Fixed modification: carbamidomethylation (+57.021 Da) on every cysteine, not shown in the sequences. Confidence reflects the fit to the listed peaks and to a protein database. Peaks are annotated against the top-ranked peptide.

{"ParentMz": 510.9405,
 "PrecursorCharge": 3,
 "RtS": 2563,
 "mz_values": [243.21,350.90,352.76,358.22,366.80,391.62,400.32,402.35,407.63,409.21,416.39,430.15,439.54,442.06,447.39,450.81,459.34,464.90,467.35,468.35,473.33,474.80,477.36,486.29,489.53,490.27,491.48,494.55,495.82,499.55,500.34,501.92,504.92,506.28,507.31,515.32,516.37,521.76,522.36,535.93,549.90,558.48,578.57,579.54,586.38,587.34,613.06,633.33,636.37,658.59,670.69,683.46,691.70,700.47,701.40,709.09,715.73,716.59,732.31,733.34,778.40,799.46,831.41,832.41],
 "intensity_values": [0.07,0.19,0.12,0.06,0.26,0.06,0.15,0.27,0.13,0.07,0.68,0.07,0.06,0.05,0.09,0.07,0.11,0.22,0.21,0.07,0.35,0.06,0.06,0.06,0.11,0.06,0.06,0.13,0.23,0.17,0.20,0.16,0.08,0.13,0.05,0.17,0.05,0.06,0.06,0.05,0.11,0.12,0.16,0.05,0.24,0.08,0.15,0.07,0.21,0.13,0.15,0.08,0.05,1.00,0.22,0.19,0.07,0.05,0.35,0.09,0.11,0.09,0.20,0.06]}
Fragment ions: 515.32 is y4, 586.38 is y5, 350.90 is y6++, 799.46 is y7, 400.32 is y7++, 633.33 is b5, 732.31 is b6, 366.80 is b6++, 831.41 is b7, 473.33 is b8++, 558.48 is b10++, 636.37 is b11++, 490.27 is a4, 416.39 is b7++ or y3, 700.47 is y6 or b12++, 516.37 is y4 isotope, 587.34 is y5 isotope, 733.34 is b6 isotope, 832.41 is b7 isotope
Sequence: M[Oxidation]NKQDVVNAVRQL
Estimated confidence: 99%
Modified residues: oxidation on M1
Elemental formula: C63H111N21O21S
Bonds covered: 7 of 12
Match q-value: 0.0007
Protein: Collagen alpha-3(VI) chain (COL6A3, P12111)
Protein's organism: Homo sapiens
Neutral mass: 1529.800 Da
Stretches of unproven order: M1-D5, Q12-L13

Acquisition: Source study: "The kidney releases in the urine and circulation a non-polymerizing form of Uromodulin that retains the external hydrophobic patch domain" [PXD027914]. The sample was obtained from Homo sapiens. The sample: method: Orbitrap Fusion Lumos, chymotrypsin digest, CID. For digestion, chymotrypsin was used. The spectra were recorded with CID fragmentation. Fragment m/z values are accurate only to about 0.5.